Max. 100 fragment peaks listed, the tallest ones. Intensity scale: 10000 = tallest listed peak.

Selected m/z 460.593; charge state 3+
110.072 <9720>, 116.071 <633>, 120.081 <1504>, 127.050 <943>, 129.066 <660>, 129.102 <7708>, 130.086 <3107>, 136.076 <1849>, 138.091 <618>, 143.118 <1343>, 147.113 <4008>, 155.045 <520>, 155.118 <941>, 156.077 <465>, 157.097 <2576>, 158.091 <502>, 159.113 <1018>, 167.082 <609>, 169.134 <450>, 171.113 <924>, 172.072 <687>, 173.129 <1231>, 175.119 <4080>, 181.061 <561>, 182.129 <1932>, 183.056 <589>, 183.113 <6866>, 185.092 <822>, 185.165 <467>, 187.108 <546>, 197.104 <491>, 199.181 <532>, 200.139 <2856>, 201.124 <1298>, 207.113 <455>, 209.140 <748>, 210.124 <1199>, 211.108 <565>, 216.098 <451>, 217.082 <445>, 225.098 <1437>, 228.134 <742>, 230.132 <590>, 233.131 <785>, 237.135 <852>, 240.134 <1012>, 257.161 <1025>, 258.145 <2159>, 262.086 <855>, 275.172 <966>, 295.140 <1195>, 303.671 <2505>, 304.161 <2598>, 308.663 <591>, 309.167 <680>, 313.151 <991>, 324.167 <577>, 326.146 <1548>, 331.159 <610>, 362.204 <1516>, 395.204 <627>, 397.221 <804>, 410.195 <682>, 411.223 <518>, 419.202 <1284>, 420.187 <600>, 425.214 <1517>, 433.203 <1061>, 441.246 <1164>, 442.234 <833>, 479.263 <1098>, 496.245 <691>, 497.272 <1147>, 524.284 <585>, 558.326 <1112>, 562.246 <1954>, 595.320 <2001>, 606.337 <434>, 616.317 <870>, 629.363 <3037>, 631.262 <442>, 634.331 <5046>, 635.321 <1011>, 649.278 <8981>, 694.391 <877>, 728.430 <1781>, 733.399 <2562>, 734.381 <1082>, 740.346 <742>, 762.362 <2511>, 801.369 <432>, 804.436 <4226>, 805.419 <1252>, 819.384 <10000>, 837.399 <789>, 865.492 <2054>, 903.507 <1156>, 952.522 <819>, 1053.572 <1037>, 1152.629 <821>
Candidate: QVVTSHVAVPSQK - firm
PTMs: none
Formula: C60H102N18O19
Intensity explained: 46%
Backbone bonds with an ion: 11 of 12
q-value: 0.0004
Labelled peaks:
mz,ion
147.113,y1+
275.172,y2+
138.091,y2++
362.204,y3+
230.132,y4++
558.326,y5+
629.363,y6+
728.430,y7+
865.492,y8+
952.522,y9+
1053.572,y10+
1152.629,y11+
228.134,b2+
129.102,y1-H2O+
130.086,y1-NH3+
257.161,y2-H2O+
258.145,y2-NH3+
441.246,y4-H2O+
442.234,y4-NH3+
210.124,b2-H2O+
211.108,b2-NH3+
411.223,b4-NH3+
497.272,b5-H2O+
634.331,b6-H2O+
635.321,b6-NH3+
733.399,b7-H2O+
734.381,b7-NH3+
804.436,b8-H2O+
805.419,b8-NH3+
903.507,b9-H2O+
200.139,a2+
295.140,int. PSQ-H2O
313.151,int. PSQ
324.167,int. SHV
326.146,int. TSH
395.204,int. SHVA
425.214,int. VTSH
110.072,immonium H

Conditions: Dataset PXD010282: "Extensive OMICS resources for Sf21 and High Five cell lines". The study's record names Spodoptera frugiperda and Trichoplusia ni. Sample details: strain: Sf21; material: cells; extract: tryptic peptides, high pH reversed-phase prefractionated; method: MaxQuant Andromeda peak list, HCD FTMS. Digestion of the proteins employed trypsin. Charge deconvolution was applied to those fragments whose charge was readable.